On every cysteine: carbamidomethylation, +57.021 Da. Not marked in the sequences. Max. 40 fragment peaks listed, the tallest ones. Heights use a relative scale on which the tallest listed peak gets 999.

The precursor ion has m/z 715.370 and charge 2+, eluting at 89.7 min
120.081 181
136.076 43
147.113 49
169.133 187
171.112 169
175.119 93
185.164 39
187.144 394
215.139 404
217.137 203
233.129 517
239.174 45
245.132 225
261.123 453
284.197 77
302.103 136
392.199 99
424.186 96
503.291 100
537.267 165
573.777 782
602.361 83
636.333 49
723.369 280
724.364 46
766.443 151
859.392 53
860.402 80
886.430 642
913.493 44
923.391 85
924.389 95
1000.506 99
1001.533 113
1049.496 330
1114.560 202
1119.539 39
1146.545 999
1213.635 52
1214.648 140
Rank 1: IGIPYYSVNFEK, 0.99
Modifications: none | Monoisotopic mass: 1428.7289 Da | Intensity explained: 60% | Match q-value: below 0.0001
Peaks accounted for: {"1146.545": "y9", "573.777": "y9++", "886.430": "y7", "233.129": "PY-CO internal", "261.123": "PY internal", "1049.496": "y8", "723.369": "y6", "120.081": "F immonium", "171.112": "b2", "537.267": "y4", "424.186": "PYY internal", "284.197": "b3", "636.333": "y5", "147.113": "y1", "136.076": "Y immonium"}

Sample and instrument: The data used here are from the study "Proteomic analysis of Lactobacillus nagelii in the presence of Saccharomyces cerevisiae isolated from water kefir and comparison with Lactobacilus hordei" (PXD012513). Conditions of this sample: organism: Liquorilactobacillus hordei; strain: TMW 1.1822; material: whole culture cells; treatment: none (single culture); time: 10 hour; medium: water kefir medium. Digestion: trypsin. Peptides were fragmented with HCD and the spectra were recorded on Q Exactive HF.